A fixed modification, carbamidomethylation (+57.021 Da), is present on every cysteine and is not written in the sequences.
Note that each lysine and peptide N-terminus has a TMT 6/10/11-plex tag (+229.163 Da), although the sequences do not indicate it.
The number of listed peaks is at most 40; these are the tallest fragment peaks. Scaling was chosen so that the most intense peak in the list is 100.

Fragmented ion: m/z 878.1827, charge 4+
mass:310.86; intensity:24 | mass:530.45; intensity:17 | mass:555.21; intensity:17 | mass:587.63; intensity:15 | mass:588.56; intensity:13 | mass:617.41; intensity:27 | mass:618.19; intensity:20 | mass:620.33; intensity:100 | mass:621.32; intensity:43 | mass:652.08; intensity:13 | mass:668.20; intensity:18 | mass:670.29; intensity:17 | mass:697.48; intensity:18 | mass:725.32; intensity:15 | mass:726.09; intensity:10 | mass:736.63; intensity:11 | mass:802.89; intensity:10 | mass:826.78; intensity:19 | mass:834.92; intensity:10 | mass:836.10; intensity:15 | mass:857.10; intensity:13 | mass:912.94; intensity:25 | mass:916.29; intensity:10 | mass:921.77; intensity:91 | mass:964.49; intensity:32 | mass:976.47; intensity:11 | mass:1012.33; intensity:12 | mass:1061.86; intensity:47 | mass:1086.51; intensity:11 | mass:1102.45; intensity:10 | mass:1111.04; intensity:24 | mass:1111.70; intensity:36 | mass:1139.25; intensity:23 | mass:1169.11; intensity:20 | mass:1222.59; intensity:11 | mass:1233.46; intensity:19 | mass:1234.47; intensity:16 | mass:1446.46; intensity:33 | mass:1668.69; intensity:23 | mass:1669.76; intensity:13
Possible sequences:
* NWPEDTNFCFQPEQVVDPIQTDPFK, strong, 90%
Mods: only the fixed ones
Chemical formula: C154[13C]8H235N35[15N]2O48S
Calculated monoisotopic mass: 3508.7015 Da
Precursor mass error: +0.1 ppm
Explained intensity: 64%
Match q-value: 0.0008
Protein: Microtubule-associated protein 4 (MAP4, P27816)
Peptide ends: one end was not made by the enzyme
Fragment annotation:
mass:310.86; intensity:24; ann:y3++ | mass:530.45; intensity:17; ann:? | mass:555.21; intensity:17; ann:? | mass:587.63; intensity:15; ann:? | mass:588.56; intensity:13; ann:? | mass:617.41; intensity:27; ann:b8++ | mass:618.19; intensity:20; ann:? | mass:620.33; intensity:100; ann:y3 | mass:621.32; intensity:43; ann:y3 13C | mass:652.08; intensity:13; ann:? | mass:668.20; intensity:18; ann:? | mass:670.29; intensity:17; ann:? | mass:697.48; intensity:18; ann:b9++ | mass:725.32; intensity:15; ann:? | mass:726.09; intensity:10; ann:? | mass:736.63; intensity:11; ann:? | mass:802.89; intensity:10; ann:? | mass:826.78; intensity:19; ann:? | mass:834.92; intensity:10; ann:b11++ | mass:836.10; intensity:15; ann:? | mass:857.10; intensity:13; ann:? | mass:912.94; intensity:25; ann:y14-NH3++ or y14-H2O++ | mass:916.29; intensity:10; ann:? | mass:921.77; intensity:91; ann:y14++ | mass:964.49; intensity:32; ann:y6 | mass:976.47; intensity:11; ann:y15-H2O++ | mass:1012.33; intensity:12; ann:b14++ | mass:1061.86; intensity:47; ann:b15++ | mass:1086.51; intensity:11; ann:b7 | mass:1102.45; intensity:10; ann:b16-H2O++ or b16-NH3++ | mass:1111.04; intensity:24; ann:b16++ | mass:1111.70; intensity:36; ann:? | mass:1139.25; intensity:23; ann:y17++ | mass:1169.11; intensity:20; ann:? | mass:1222.59; intensity:11; ann:? | mass:1233.46; intensity:19; ann:b8 | mass:1234.47; intensity:16; ann:b8 13C | mass:1446.46; intensity:33; ann:? | mass:1668.69; intensity:23; ann:b11 | mass:1669.76; intensity:13; ann:b11 13C

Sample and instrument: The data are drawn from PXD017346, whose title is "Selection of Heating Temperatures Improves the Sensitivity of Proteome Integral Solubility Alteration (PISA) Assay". The sample was sourced from Homo sapiens. Conditions of this sample: material: cell line lysate. The digestion used trypsin. The fragmentation method was CID, and the measurements were made on Orbitrap Fusion. Expect fragment mass errors of up to 0.5 m/z.